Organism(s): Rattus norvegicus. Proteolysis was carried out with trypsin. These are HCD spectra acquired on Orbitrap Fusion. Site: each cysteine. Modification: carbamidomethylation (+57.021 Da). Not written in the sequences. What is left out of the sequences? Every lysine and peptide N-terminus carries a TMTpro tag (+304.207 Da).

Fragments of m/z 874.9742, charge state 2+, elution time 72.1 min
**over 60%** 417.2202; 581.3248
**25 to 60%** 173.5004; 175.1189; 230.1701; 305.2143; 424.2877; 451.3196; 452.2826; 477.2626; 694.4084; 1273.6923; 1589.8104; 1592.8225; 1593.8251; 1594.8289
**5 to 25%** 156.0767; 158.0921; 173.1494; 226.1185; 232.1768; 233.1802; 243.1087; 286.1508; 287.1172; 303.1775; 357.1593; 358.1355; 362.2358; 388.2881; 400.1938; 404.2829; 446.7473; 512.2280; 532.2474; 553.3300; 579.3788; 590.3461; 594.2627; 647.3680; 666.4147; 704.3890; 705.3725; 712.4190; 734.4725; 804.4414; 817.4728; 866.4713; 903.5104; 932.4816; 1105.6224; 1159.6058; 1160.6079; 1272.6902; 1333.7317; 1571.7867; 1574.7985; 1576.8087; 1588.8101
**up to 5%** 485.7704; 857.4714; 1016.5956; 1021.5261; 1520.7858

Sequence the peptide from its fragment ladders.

The precursor at m/z 874.9742 with charge 2+ has a neutral mass of 1747.934 Da.

The y ladder begins at 19.018 (water plus a proton) and is read from the C-terminus:
y1 175.1189: +156.1011 = R
y2 303.1775: +128.0586 = Q
y3 417.2202: +114.0427 = N
y4 532.2474: +115.0272 = D
y(n) 932.4816: +400.2342 = a gap, left open
y(n) 1159.6058: +227.1242 = a mass that would fit A + R, or L/I + N, or Q + V
y(n) 1272.6902: +113.0844 = L/I
What is left from the last y ion to MH+: 476.25 = a mass that would fit D + G, after taking off the terminal +304.21

In the b series, reading runs from the N-terminus and begins at a proton (1.007):
b1 362.2358: +361.2285 = G with the terminal +304.21
b2 477.2626: +115.0268 = D
b3 590.3461: +113.0835 = L/I
b4 647.3680: +57.0219 = G
b5 704.3890: +57.0210 = G
b6 817.4728: +113.0838 = L/I

The steps fix GDLGGL[400.2342]DNQR, where a mass stands for residues that they leave open. Mass does not tell L from I, so L stands for either.

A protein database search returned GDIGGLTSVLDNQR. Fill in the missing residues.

Gap 400.2342 -> TSVL (400.232)
Whole peptide: calculated 1747.939 Da, measured 1747.934.

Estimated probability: 99%
Assigned peaks: 175.1189 y(1), 303.1775 y(2), 417.2202 y(3), 532.2474 y(4), 932.4816 y(8), 1159.6058 y(11), 1272.6902 y(12), 362.2358 b(1), 477.2626 b(2), 590.3461 b(3), 647.3680 b(4), 704.3890 b(5), 817.4728 b(6), 158.0921 y(1)-NH3, 286.1508 y(2)-NH3, 400.1938 y(3)-NH3, 866.4713 prec-NH3^2, 358.1355 internal DNQ, 305.2143 tag ion